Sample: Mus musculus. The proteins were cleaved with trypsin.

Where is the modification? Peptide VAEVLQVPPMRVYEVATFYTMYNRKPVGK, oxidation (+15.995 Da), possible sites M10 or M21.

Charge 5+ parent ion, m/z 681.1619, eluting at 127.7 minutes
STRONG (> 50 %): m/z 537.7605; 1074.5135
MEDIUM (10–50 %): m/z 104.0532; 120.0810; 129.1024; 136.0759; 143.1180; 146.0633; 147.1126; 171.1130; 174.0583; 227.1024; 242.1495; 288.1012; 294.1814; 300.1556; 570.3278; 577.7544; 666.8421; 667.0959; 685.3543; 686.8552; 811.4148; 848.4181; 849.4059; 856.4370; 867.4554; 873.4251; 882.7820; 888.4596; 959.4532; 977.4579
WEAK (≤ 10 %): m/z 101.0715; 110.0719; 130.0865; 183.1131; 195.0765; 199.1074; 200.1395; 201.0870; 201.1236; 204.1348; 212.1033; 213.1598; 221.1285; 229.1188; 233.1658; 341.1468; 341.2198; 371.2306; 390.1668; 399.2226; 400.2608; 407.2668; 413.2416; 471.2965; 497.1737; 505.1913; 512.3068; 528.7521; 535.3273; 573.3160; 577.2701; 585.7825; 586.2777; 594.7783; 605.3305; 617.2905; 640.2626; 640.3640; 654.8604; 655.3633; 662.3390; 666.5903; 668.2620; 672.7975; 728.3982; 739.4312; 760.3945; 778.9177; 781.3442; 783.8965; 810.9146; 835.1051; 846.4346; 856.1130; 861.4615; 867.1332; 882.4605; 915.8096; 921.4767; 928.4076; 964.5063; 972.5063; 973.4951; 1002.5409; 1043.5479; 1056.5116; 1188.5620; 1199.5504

The site is M21, that is, VAEVLQVPPMRVYEVATFYTM(ox)YNRKPVGK. Putting the modification on M21 matches y11++ at 686.8552, y12++ at 760.3945 and y14++ at 846.4346; putting it on M10 does not.

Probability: 99%
Explained peaks:
mz,ion
147.1126,y1 +K
204.1348,y2 +G
400.2608,y4 +PV
605.3305,y10++
686.8552,y11++ +Y
760.3945,y12++ +F
810.9146,y13++ +T
846.4346,y14++ +A
856.1130,y21+++
888.4596,y22+++ +P
921.4767,y23+++ +V
171.1130,b2 +VA
300.1556,b3 +E
399.2226,b4 +V
512.3068,b5 +L
640.3640,b6 +Q
739.4312,b7 +V
129.1024,y1-H2O
130.0865,y1-NH3
654.8604,y11-CH4SO++
778.9177,y13-CH4SO++
143.1180,a2
371.2306,a4
294.1814,internal-VPP
341.2198,internal-VLQ
413.2416,internal-AEVL
101.0715,imm Q
104.0532,imm M
120.0810,imm F
136.0759,imm Y
655.3633,y11-CH4SO++ isotope
811.4148,y13++ isotope